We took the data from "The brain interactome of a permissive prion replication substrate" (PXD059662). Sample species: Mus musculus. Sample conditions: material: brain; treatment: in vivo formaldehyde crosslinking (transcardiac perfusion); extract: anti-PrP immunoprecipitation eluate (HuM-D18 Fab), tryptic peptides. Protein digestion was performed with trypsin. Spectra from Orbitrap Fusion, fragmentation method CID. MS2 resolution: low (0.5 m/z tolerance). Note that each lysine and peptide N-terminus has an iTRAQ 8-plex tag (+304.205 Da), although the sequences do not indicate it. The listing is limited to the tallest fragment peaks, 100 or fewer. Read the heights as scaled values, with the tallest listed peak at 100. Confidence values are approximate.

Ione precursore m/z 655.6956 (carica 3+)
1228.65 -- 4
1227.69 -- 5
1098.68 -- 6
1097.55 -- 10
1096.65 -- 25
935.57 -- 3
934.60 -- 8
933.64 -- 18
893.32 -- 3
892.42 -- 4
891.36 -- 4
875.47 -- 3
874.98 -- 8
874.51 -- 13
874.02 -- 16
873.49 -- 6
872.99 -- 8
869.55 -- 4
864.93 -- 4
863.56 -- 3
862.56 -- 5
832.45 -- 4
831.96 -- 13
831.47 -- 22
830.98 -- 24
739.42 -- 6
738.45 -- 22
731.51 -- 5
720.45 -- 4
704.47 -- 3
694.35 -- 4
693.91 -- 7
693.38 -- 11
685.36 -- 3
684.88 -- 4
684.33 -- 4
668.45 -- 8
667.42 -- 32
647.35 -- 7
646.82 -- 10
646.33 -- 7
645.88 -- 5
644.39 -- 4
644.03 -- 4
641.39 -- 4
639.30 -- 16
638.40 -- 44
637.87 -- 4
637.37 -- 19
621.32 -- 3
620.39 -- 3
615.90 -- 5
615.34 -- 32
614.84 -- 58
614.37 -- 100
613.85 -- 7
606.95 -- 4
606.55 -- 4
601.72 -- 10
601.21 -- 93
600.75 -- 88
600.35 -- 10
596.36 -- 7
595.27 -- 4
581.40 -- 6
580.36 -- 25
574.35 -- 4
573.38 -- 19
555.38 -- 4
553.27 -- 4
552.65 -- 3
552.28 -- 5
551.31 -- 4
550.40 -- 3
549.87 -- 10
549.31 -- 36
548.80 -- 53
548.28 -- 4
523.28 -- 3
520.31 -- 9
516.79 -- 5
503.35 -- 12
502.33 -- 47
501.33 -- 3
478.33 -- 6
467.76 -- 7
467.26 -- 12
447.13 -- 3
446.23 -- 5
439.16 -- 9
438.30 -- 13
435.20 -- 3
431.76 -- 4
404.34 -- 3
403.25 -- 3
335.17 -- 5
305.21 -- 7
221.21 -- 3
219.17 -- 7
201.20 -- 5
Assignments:
| m/z | ion |
|---|---|
| 580.36 | y2 |
| 667.42 | y3 |
| 738.45 | y4 |
| 869.55 | y5 |
| 516.79 | y6++ |
| 552.28 | y7++ |
| 731.51 | b4 |
| 862.56 | b5 |
| 933.64 | b6 |
| 467.26 | b6++ |
| 1096.65 | b7 |
| 548.80 | b7++ |
| 1227.69 | b8 |
| 614.37 | b8++ |
| 693.38 | b10++ |
| 720.45 | y4-H2O |
| 600.35 | b3-H2O |
| 581.40 | y2 13C |
| 668.45 | y3 13C |
| 739.42 | y4 13C |
| 863.56 | b5 13C |
| 934.60 | b6 13C |
| 1097.55 | b7 13C |
| 1228.65 | b8 13C |
Best hit: VVDLMAYMASKE
Match confidence: 0.90
Precursor mass error: +3.9 ppm; Explained intensity: 31%; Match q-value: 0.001; Order taken from the database: V1-L4, K11-E12